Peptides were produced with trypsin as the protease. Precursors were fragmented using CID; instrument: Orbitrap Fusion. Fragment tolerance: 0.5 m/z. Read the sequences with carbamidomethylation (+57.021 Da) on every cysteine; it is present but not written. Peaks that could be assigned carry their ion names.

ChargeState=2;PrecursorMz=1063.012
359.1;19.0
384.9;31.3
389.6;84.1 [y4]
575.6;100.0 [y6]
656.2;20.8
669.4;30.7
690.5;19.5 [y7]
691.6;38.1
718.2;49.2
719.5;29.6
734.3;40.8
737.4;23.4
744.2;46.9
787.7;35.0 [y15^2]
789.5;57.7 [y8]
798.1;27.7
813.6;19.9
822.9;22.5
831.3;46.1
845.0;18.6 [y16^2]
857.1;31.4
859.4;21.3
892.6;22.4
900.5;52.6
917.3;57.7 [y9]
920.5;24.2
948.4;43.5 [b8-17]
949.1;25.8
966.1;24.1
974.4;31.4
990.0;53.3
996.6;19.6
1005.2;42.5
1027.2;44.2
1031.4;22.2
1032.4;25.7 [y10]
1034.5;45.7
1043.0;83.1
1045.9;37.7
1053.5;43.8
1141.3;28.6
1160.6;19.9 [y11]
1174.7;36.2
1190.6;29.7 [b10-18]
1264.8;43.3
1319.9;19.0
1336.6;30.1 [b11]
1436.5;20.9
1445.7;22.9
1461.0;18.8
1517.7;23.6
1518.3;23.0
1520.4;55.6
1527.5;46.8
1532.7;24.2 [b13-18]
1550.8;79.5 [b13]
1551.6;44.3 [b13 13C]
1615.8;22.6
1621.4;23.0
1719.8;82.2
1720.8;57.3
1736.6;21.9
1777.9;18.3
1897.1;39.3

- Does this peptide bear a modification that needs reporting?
  No modification to report.

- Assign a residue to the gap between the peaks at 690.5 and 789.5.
  Observed difference: 99.0. Matching residue: valine (V). Residue mass: 99.1.

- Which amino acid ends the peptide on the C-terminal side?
  Lysine (K)

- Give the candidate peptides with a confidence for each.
  CFEDNSLVKDQVDADGKGK
Assignment confidence: confident, 99%
Also possible: none

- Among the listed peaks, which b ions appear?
  b11 and b13.

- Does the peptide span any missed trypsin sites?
  After K9 and K17; 2 in total.